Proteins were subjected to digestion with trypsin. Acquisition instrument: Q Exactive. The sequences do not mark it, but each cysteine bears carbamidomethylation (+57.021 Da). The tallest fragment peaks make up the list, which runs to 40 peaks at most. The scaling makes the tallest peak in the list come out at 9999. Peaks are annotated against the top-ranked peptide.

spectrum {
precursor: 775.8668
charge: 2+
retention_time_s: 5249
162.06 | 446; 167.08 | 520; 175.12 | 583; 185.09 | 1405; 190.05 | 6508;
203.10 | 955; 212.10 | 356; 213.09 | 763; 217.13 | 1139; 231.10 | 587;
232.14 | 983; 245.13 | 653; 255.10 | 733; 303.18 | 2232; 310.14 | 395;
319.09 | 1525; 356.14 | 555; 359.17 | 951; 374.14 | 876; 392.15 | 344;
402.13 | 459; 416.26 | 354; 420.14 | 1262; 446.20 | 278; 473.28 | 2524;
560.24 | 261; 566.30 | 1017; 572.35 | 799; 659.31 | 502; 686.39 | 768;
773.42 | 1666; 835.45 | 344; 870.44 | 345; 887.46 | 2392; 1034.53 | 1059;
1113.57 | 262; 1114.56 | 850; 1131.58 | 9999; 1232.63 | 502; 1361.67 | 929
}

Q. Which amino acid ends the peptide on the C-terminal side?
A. Arginine [R].

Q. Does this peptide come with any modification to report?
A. Yes, report acetylation on the N-terminus and oxidation on M1.

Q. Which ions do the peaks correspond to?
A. 162.06 [a1]; 175.12 [y1]; 190.05 [b1]; 203.10 [int. ET-28]; 213.09 [int. ET-18]; 217.13 [int. PF-28]; 231.10 [int. ET]; 232.14 [y2]; 245.13 [int. PF]; 255.10 [b2-64]; 303.18 [y3]; 319.09 [b2]; 356.14 [b3-64]; 359.17 [int. PFN]; 392.15 [a3]; 402.13 [b3-18]; 416.26 [y4]; 420.14 [b3]; 446.20 [int. PFNS]; 473.28 [y5]; 560.24 [int. PFNSN]; 566.30 [y11^2]; 572.35 [y6]; 659.31 [int. PFNSNV]; 686.39 [y7]; 773.42 [y8]; 870.44 [y9-17]; 887.46 [y9]; 1034.53 [y10]; 1113.57 [y11-18]; 1114.56 [y11-17]; 1131.58 [y11]; 1232.63 [y12]; 1361.67 [y13]

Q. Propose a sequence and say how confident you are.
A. (+42.01)-M(+15.99)ETPFNSNVGIAGR
Chance of being right: 99%

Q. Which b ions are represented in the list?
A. b1, b2 and b3.

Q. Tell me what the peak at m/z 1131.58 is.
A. m/z 1131.58 is identified as y11, representing the last 11 residues (PFNSNVGIAGR), charge 1+.